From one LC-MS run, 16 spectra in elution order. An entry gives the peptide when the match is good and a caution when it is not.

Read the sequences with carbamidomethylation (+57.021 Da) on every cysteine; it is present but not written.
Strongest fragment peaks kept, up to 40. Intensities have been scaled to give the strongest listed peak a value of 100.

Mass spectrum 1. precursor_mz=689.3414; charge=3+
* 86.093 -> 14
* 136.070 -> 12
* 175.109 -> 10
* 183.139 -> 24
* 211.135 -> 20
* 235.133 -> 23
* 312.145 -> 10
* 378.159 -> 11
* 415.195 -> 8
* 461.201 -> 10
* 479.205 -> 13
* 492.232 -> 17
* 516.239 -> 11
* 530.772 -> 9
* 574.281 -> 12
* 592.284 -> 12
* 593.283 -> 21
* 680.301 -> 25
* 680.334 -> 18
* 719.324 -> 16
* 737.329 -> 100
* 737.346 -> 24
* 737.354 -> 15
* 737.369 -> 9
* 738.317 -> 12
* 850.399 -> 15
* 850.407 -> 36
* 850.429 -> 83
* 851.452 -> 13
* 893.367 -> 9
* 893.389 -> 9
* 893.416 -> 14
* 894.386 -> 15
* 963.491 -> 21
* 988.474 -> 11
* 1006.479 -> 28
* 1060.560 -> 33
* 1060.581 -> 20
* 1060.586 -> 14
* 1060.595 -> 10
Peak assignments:
* 86.093 = imm(L/I)
* 378.159 = b3
* 415.195 = internal-LWD
* 461.201 = b4-H2O
* 479.205 = b4
* 492.232 = y4
* 516.239 = internal-DTLW
* 530.772 = y10^2+
* 574.281 = b5-H2O
* 592.284 = b5
* 593.283 = y5
* 680.334 = y6
* 719.324 = y7-H2O
* 737.346 = y7
* 850.429 = y8
* 893.416 = b7
* 963.491 = y9
* 988.474 = b8-H2O
* 1006.479 = b8
* 1060.560 = y10
Matches:
* YVDTLWDIPIIGSTSTER - 0.99
Calculated mass: 2065.0368 Da

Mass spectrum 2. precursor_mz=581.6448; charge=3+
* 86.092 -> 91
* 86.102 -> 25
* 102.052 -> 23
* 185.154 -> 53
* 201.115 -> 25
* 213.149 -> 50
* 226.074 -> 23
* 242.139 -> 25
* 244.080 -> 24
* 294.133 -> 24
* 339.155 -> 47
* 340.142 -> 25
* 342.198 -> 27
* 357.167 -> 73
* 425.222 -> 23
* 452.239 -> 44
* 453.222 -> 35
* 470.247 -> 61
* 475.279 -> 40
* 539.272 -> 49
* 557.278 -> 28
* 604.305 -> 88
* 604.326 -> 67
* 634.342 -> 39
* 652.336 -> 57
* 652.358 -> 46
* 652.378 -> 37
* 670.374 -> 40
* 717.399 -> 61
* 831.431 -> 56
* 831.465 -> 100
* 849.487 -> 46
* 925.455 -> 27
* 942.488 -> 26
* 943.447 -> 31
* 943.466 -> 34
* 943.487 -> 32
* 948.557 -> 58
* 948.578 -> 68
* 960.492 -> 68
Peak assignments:
* 342.198 = internal-LDL
* 475.279 = y4
* 604.326 = y5
* 652.358 = b6-H2O
* 670.374 = b6
* 942.488 = y8-H2O
* 943.466 = y8-NH3
* 960.492 = y8
Matches:
* QLDLISLENLENTLK - 0.90
Calculated mass: 1741.9462 Da

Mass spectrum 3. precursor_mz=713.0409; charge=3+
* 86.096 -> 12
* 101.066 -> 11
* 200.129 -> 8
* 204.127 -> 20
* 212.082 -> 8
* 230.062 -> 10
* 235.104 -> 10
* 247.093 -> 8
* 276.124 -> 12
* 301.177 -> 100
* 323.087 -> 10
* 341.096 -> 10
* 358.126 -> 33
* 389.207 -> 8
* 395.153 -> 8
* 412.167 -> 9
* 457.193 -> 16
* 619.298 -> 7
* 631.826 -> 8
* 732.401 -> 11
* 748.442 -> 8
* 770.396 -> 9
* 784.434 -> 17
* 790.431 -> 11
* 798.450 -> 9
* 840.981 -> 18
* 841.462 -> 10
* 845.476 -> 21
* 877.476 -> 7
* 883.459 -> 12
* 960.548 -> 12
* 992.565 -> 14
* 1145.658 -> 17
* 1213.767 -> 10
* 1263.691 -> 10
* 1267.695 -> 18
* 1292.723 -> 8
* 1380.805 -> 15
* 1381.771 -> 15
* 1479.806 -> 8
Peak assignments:
* 86.096 = imm(L/I)
* 784.434 = y14^2+
* 840.981 = y15^2+
* 1145.658 = y11
* 1292.723 = y12
Matches:
* DNQVLFQFPHLGVDLIPGK - 0.60

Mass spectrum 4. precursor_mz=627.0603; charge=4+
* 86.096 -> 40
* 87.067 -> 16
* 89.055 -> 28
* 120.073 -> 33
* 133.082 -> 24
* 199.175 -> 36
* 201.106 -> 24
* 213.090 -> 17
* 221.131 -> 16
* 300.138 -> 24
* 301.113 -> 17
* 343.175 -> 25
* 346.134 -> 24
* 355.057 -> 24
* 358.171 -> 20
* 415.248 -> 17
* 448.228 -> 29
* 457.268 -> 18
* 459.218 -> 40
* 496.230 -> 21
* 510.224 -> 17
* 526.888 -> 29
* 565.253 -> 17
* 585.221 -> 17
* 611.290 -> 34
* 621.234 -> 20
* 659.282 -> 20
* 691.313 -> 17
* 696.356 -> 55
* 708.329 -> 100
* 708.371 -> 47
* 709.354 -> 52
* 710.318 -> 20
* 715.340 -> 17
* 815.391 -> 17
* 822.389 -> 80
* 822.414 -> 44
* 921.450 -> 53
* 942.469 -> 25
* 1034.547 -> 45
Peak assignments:
* 86.096 = imm(L/I)
* 300.138 = internal-PMA
* 448.228 = y3
* 611.290 = y4
* 659.282 = internal-PMALDM
* 691.313 = y5-NH3
* 696.356 = b7-H2O
* 822.389 = y6
* 921.450 = y7
* 942.469 = b9
* 1034.547 = y8
Matches:
* LIGQTNSPMALDMVLVNPYCLR - 0.90
Calculated mass: 2504.2590 Da

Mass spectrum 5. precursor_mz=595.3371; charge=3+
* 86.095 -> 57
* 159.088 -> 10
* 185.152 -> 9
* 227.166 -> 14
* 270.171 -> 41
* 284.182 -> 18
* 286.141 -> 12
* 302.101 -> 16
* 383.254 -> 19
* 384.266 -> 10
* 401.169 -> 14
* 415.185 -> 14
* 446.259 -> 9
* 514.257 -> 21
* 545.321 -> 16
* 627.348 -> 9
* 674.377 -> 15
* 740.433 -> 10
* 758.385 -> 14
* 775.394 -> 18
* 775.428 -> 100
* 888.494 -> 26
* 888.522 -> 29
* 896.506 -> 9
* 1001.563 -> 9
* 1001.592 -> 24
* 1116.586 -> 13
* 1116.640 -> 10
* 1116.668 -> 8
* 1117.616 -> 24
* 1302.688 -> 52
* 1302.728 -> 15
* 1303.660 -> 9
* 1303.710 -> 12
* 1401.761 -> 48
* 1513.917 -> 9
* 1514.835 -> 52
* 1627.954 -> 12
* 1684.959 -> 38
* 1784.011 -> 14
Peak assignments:
* 86.095 = imm(L/I)
* 159.088 = imm(W)
* 674.377 = y6
* 758.385 = y7-NH3
* 775.428 = y7
* 888.522 = y8
* 896.506 = b8
* 1001.592 = y9
* 1116.640 = y10
* 1302.688 = y11
* 1401.761 = y12
* 1514.835 = y13
* 1627.954 = y14
* 1684.959 = y15
* 1784.011 = prec
Matches:
* VGILVWDLITEVNGKK - 0.99
Calculated mass: 1783.0244 Da

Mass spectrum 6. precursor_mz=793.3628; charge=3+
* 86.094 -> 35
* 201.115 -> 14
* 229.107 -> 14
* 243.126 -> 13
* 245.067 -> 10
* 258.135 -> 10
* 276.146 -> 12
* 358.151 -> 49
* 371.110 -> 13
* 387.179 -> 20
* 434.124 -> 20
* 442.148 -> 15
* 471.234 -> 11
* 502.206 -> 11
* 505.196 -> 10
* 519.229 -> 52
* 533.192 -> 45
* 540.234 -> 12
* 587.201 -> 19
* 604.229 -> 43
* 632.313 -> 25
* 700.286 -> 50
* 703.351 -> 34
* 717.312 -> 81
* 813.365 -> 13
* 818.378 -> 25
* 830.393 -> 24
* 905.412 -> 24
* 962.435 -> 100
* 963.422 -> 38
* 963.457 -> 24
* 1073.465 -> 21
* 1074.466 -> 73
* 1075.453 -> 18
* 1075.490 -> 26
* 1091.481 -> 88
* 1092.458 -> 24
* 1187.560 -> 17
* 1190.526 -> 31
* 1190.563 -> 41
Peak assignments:
* 86.094 = imm(L/I)
* 387.179 = internal-SDAL
* 434.124 = b4
* 471.234 = internal-ILED
* 505.196 = a5
* 533.192 = b5
* 540.234 = b6-CH4SO
* 587.201 = b6-NH3
* 604.229 = b6
* 700.286 = b7-NH3
* 717.312 = b7
* 813.365 = b8-NH3
* 830.393 = b8
* 963.422 = y9
* 1074.466 = b10
* 1092.458 = y10
Matches:
* M(+15.99)DGNVAILEDIVEGSDALSEER - 0.90
Calculated mass: 2377.0955 Da

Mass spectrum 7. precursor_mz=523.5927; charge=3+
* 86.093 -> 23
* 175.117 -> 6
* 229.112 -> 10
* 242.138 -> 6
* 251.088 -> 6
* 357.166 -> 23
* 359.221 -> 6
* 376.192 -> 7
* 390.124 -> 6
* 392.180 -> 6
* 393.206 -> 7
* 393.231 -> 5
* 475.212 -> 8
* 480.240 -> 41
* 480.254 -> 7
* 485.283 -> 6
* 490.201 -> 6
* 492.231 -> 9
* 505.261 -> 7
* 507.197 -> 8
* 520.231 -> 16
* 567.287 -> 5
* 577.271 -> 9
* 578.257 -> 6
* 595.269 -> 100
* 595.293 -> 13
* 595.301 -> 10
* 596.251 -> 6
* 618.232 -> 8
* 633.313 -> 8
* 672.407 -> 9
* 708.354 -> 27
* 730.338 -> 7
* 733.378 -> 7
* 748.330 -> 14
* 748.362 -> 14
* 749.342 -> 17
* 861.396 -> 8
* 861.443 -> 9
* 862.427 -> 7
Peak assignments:
* 175.117 = y1
* 376.192 = y3-NH3
* 392.180 = internal-DYI
* 393.231 = y3
* 480.254 = y4
* 505.261 = internal-YIDL
* 520.231 = b4
* 577.271 = y5-H2O
* 578.257 = y5-NH3
* 595.293 = y5
* 633.313 = b5
* 708.354 = y6
* 730.338 = b6-H2O
* 748.362 = b6
* 861.443 = b7
Matches:
* LQDYIDLLDSFAR - 0.99
Calculated mass: 1567.7882 Da

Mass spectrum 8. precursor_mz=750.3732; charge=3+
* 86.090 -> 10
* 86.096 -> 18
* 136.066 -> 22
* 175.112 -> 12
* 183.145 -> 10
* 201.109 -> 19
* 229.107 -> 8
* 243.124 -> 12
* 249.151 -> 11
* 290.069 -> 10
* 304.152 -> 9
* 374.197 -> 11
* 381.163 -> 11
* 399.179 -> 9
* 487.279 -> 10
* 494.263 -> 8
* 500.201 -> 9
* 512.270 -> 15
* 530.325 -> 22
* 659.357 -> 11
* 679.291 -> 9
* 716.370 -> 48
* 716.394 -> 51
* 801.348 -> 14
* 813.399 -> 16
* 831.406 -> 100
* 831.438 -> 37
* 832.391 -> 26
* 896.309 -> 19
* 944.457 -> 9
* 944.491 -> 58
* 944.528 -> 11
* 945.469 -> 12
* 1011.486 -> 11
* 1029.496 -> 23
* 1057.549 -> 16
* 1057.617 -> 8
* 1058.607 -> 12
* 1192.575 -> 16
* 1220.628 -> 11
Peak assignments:
* 86.096 = imm(L/I)
* 399.179 = b4-H2O
* 512.270 = b5-H2O
* 530.325 = y4
* 659.357 = y5
* 716.394 = y6
* 801.348 = b7-H2O
* 813.399 = y7-H2O
* 831.406 = y7
* 944.491 = y8
* 1011.486 = b9-H2O
* 1029.496 = b9
* 1192.575 = b10
* 1220.628 = y10
Matches:
* EVSTLCEPLYLIDGELLER - 0.90
Calculated mass: 2248.1297 Da

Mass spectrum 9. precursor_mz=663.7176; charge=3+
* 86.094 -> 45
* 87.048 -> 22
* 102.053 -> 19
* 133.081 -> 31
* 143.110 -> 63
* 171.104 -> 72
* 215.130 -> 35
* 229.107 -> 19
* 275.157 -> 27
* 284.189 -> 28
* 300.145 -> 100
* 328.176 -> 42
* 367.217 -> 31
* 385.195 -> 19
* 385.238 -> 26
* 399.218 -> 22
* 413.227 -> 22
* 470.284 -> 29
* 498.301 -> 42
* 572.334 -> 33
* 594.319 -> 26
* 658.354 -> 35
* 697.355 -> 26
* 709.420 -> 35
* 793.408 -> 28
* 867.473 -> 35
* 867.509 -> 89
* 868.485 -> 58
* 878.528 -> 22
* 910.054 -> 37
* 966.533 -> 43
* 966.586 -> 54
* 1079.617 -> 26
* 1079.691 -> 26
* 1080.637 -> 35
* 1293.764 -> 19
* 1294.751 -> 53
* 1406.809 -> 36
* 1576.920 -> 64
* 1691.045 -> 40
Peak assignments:
* 86.094 = imm(L/I)
* 709.420 = b14^2+
* 867.509 = y9
* 910.054 = y18^2+
* 966.586 = y10
* 1293.764 = y13
* 1406.809 = y14
* 1576.920 = y16
Matches:
* AVELGLIDVLVGTHAILGAK - 0.90
Calculated mass: 1988.1670 Da

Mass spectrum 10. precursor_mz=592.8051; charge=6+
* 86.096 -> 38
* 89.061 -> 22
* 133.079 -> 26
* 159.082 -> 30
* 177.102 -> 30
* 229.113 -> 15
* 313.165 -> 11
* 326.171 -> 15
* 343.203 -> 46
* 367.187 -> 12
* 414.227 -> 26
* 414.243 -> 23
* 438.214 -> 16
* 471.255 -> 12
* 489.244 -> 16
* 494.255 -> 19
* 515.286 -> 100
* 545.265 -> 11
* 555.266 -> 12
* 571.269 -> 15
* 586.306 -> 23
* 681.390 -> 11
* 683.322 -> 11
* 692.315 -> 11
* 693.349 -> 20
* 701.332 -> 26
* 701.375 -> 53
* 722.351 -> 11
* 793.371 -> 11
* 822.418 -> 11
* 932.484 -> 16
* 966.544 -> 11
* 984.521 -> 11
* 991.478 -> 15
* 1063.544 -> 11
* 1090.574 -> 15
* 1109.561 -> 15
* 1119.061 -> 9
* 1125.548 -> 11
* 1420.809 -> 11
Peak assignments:
* 86.096 = imm(L/I)
* 343.203 = y3
* 414.243 = y4
* 515.286 = y5
* 571.269 = internal-PSKEE
* 701.375 = y6
* 991.478 = b10-H2O
* 1090.574 = b11-H2O
Matches:
* ESVSVAHVEAVSKLPSKEELMGMLLSVWTAPAR - 0.60

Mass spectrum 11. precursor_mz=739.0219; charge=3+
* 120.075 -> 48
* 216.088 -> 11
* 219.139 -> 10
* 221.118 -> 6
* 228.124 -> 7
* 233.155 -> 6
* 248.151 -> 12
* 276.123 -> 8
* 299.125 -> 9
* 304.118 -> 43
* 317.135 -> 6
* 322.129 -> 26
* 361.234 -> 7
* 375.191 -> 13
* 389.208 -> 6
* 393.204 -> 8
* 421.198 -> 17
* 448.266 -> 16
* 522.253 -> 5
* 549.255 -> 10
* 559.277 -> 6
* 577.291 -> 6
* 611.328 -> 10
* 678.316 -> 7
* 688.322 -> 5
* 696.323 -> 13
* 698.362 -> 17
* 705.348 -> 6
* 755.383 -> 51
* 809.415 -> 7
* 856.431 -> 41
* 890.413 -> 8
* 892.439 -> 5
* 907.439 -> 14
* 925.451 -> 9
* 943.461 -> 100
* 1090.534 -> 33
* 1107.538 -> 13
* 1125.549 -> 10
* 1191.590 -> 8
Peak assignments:
* 361.234 = y3
* 421.198 = b4
* 448.266 = y4
* 549.255 = b5
* 611.328 = y5
* 678.316 = b6-H2O
* 696.323 = b6
* 698.362 = y6
* 755.383 = y7
* 809.415 = b7
* 856.431 = y8
* 892.439 = b8-H2O
* 925.451 = y9-H2O
* 943.461 = y9
* 1090.534 = y10
* 1107.538 = b10-H2O
* 1125.549 = b10
* 1191.590 = y11
Matches:
* SSFVQFLTNTFSTGSYSLTK - 0.90
Calculated mass: 2214.0845 Da

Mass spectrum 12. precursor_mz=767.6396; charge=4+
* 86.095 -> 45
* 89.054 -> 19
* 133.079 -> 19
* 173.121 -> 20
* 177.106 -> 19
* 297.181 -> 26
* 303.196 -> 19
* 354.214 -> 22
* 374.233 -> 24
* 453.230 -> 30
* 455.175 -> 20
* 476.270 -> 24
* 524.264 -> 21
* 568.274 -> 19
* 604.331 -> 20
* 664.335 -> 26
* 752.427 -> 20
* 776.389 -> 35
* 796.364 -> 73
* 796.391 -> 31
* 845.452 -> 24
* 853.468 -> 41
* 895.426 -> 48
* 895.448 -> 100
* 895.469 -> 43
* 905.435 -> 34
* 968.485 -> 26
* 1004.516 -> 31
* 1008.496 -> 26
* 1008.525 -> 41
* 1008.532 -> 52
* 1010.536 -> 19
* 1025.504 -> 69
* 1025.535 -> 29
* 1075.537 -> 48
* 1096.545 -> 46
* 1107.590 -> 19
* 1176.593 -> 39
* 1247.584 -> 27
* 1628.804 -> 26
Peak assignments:
* 86.095 = imm(L/I)
* 303.196 = y3
* 374.233 = y4
* 453.230 = y8^2+
* 776.389 = y7
* 905.435 = y8
* 1004.516 = y9
* 1075.537 = y10
* 1176.593 = y11
* 1628.804 = y17
Matches:
* (+42.01)-MDQEILDVLIVGAGPGGIATAVECEIAGVK - 0.60

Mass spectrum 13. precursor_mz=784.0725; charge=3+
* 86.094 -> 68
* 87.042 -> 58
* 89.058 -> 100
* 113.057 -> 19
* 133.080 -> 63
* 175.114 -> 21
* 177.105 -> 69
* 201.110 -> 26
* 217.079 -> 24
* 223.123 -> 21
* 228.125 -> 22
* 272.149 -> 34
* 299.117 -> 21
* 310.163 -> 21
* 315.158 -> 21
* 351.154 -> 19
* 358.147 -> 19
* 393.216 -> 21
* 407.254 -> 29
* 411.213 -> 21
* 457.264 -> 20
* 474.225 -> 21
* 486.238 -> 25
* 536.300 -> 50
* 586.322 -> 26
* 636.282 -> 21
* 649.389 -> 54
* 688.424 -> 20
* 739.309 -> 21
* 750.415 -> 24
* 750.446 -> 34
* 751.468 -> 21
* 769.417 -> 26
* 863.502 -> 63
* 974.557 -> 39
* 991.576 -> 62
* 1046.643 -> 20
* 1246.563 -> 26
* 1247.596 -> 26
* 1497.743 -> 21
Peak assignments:
* 86.094 = imm(L/I)
* 457.264 = internal-ITLE
* 536.300 = y4
* 649.389 = y5
* 750.446 = y6
* 863.502 = y7
* 974.557 = y8-NH3
* 991.576 = y8
* 1246.563 = b12
Matches:
* AISLNVDTSTEDLQITLEFLK - 0.90
Calculated mass: 2349.2315 Da

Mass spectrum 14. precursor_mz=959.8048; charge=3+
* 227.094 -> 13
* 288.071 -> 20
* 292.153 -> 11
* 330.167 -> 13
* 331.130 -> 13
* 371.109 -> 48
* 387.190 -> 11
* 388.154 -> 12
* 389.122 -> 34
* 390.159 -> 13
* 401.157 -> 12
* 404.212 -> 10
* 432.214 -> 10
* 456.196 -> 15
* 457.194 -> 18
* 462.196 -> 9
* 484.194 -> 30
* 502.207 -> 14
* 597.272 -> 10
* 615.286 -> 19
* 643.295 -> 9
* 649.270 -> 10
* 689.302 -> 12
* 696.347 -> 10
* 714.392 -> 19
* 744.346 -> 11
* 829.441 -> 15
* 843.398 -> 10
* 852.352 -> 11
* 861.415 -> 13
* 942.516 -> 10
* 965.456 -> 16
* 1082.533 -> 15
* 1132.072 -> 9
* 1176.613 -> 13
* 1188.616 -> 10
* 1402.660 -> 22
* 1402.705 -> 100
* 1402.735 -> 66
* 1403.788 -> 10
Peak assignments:
* 371.109 = b4-H2O
* 389.122 = b4
* 484.194 = b5-H2O
* 502.207 = b5
* 597.272 = b6-H2O
* 615.286 = b6
* 696.347 = b7-H2O
* 829.441 = y6
* 942.516 = y7
* 1082.533 = y19^2+
* 1132.072 = y20^2+
* 1176.613 = y9
* 1188.616 = y21^2+
* 1402.735 = y11
Matches:
* DGDTILVGGFGLCGIPEYAIDYIYKK - 0.90
Calculated mass: 2876.4306 Da

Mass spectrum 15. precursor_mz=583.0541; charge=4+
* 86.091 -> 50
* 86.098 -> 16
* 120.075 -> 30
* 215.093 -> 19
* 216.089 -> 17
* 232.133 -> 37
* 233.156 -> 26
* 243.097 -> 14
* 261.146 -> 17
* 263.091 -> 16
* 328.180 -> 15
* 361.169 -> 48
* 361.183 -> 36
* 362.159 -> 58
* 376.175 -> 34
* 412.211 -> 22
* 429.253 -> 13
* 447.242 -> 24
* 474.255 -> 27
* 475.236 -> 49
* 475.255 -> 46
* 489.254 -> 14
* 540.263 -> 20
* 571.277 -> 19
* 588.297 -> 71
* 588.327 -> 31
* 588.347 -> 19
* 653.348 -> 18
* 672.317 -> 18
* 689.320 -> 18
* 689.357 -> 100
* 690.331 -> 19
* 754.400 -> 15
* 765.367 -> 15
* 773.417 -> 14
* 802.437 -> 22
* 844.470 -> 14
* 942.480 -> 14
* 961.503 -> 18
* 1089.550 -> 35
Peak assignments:
* 86.098 = imm(L/I)
* 361.183 = y3
* 475.255 = b4
* 571.277 = y5-NH3
* 689.357 = y6
* 802.437 = y7
* 1089.550 = y10
Matches:
* VDFILPSLNQLEGTITNIEGR - 0.90
Calculated mass: 2328.2325 Da

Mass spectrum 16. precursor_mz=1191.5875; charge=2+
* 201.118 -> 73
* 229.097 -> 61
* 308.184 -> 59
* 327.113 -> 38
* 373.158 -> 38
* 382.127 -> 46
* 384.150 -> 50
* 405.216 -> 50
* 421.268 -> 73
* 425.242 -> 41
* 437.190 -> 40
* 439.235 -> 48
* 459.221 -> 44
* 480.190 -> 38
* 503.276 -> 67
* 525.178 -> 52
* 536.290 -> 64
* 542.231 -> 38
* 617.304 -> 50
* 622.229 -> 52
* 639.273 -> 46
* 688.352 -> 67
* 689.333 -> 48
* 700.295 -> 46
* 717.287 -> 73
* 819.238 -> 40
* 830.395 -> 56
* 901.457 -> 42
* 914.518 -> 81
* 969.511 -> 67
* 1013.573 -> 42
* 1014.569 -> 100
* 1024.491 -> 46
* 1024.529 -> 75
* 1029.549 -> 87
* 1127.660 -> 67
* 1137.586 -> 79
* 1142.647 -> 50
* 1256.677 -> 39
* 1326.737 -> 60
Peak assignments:
* 503.276 = y4
* 542.231 = b5
* 639.273 = b6
* 688.352 = y6
* 914.518 = y8
* 969.511 = y17^2+
* 1029.549 = y9
* 1142.647 = y10
* 1256.677 = y11-NH3
Matches:
* ESNNPPLIDEMLDLLANINEK - 0.90
Calculated mass: 2381.1784 Da

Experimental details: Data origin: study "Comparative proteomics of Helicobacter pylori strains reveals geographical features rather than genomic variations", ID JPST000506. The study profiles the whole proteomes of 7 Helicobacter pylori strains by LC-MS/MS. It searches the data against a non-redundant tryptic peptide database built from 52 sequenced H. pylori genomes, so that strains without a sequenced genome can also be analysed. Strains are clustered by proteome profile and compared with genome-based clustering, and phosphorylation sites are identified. Recorded for this sample: organism: Helicobacter pylori. Peptides were produced with trypsin as the protease.